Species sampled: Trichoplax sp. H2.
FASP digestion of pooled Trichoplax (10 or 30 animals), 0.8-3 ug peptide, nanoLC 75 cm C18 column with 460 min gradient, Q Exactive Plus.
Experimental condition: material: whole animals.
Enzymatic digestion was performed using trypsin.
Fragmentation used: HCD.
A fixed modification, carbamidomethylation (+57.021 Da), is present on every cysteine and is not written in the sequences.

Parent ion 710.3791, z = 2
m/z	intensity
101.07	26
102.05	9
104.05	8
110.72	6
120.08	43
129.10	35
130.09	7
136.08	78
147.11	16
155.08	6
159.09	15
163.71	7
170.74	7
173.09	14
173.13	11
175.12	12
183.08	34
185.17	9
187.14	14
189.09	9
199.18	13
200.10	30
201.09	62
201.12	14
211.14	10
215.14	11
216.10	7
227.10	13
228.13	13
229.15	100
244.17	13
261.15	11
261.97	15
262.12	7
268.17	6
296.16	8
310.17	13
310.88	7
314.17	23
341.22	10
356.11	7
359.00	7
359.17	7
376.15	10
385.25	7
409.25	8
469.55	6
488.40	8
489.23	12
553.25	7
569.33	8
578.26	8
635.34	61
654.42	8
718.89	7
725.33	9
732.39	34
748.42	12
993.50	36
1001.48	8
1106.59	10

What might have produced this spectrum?
EALLNMLPEVYK (very high, 99%)

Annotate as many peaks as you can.
- a1, 102.05
- Imm-M, 104.05
- y1-H2O, 129.10
- y1-NH3, 130.09
- Imm-Y, 136.08
- y1, 147.11
- a2, 173.09
- b2-H2O, 183.08
- b2, 201.09
- b3-H2O, 296.16
- y2, 310.17
- b3, 314.17
- internal LLN, 341.22
- internal LNM, 359.17
- y3, 409.25
- internal PEVY, 489.23
- y5, 635.34
- y6, 748.42
- y8, 993.50
- y9, 1106.59